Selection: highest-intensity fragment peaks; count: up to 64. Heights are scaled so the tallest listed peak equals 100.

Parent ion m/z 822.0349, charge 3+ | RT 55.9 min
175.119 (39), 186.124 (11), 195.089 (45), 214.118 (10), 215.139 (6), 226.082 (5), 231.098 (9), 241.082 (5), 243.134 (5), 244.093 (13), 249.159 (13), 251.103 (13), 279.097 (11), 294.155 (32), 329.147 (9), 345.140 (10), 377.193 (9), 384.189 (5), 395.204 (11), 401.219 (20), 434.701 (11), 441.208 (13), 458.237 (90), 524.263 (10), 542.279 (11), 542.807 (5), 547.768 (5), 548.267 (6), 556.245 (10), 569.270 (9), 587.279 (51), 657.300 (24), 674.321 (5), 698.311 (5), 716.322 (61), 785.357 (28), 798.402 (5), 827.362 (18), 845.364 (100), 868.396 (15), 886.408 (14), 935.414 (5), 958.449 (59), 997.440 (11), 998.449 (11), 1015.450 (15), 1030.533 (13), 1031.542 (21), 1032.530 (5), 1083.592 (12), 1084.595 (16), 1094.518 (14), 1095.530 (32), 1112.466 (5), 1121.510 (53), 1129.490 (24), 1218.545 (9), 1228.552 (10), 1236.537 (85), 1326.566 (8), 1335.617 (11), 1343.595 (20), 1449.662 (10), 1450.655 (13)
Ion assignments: 175.12 y1 | 401.22 y3 | 458.24 y4 | 587.28 y5 | 716.32 y6 | 845.36 y7 | 958.45 y8 | 1121.51 y9 | 1236.54 y10 | 1335.62 y11 | 1449.66 y12 | 195.09 b2 | 294.16 b3 | 395.20 b4 | 542.28 b5 | 657.30 b6 | 785.36 b7 | 886.41 b8 | 1015.45 b9 | 1129.49 b10 | 1228.55 b11 | 1343.60 b12 | 384.19 y3-NH3 | 441.21 y4-NH3 | 569.27 y5-H2O | 698.31 y6-H2O | 827.36 y7-H2O | 377.19 b4-H2O | 524.26 b5-H2O | 868.40 b8-H2O | 434.70 b8-H2O^2 | 997.44 b9-H2O | 1112.47 b10-NH3 | 556.25 b10-H2O^2 | 1326.57 b12-NH3 | 186.12 int(NV-CO) | 214.12 int(NV) | 215.14 int(LE-CO) | 231.10 int(TE) | 243.13 int(LE) | 244.09 int(DQ) | 251.10 int(DY-CO) | 279.10 int(DY) | 329.15 int(NVD) | 345.14 int(DQT) | 998.45 b9-H2O+i | 1450.66 y12+i
Peptide candidates:
1. GHVTFDQTENVDYLEEEGPER [high, 99%]
Mods: none; Chemical formula: C105H154N28O41; Calculated mass: 2463.0826 Da; Bonds covered: 18 of 20; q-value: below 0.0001; Protein's organism: Dreissena polymorpha; Residues whose order the peaks leave open: G1-H2, P19-E20

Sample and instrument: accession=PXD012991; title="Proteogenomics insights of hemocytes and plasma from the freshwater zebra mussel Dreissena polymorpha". The sample analysed here came from Dreissena polymorpha. The protein sample was treated with trypsin for digestion. These spectra were measured on Q Exactive.